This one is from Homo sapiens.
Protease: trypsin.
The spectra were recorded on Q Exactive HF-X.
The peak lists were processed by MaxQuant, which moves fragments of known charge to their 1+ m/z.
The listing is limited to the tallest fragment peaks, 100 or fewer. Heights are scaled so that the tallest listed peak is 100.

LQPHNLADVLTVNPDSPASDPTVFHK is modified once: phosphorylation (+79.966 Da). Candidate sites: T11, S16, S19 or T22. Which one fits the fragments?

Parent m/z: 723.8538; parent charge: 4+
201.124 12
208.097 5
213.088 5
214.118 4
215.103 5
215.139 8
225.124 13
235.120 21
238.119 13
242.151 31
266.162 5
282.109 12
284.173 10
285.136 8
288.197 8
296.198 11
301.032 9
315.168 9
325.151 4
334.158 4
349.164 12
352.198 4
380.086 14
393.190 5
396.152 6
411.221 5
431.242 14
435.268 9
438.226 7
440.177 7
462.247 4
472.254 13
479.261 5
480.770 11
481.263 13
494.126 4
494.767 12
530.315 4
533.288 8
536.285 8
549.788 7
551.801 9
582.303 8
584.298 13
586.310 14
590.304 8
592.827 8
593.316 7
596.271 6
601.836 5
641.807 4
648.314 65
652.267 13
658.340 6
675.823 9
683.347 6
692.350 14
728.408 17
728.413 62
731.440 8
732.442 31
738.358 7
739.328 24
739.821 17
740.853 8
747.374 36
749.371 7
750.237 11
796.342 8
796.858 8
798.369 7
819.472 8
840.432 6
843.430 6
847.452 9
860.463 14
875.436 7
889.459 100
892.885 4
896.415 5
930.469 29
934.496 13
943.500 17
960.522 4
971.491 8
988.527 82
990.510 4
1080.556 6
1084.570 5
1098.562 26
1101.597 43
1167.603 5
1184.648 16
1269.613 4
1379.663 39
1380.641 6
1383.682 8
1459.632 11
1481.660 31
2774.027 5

The ion evidence from y10^2 at 549.788, y8 at 930.469 and y10 at 1098.562 matches a modified S16 and not a modification on S19. ion(s): b11^2 at 601.836, y13^2 at 739.328 and y14^2 at 796.342 | fits: S16 | does not fit: T11. Placement on S16 fits y6 at 728.408, y8 at 930.469 and y10 at 1098.562; placement on T22 does not. The site is S16, and the peptide is written LQPHNLADVLTVNPDS(ph)PASDPTVFHK.

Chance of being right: 99%
Peak identities: 889.459 (b8) | 988.527 (b9) | 648.314 (internal-PHNLAD) | 1101.597 (b10) | 1379.663 (y13-H3PO4) | 242.151 (b2) | 930.469 (y8) | 1098.562 (y10) | 739.328 (y13^2) | 235.120 (internal-PH) | 728.408 (y6) | 1184.648 (b11-H2O) | 431.242 (y3) | 380.086 (internal-PDS(ph)) | 584.298 (y11-H3PO4^2) | 225.124 (b2-NH3) | 201.124 (internal-TV) | 494.767 (b9^2) | 349.164 (internal-PHN) | 1459.632 (y13-H2O) | 284.173 (y2) | 315.168 (internal-TVN) | 533.288 (internal-PHNLA) | 285.136 (internal-FH) | 592.827 (b11-H2O^2) | 215.139 (internal-LT) | 971.491 (b9-NH3) | 582.303 (internal-PTVFH) | 796.342 (y14^2) | 590.304 (b5) | 593.316 (b11-NH3^2) | 549.788 (y10^2) | 843.430 (y7) | 1080.556 (y10-H2O) | 1084.570 (b10-NH3) | 213.088 (internal-PD) | 601.836 (b11^2) | 266.162 (y2-H2O) | 215.103 (internal-DV) | 896.415 (y16^2) | 641.807 (y12-H3PO4^2) | 214.118 (internal-VN) | 462.247 (internal-PHNL) | 352.198 (b6^2) | 530.315 (y4)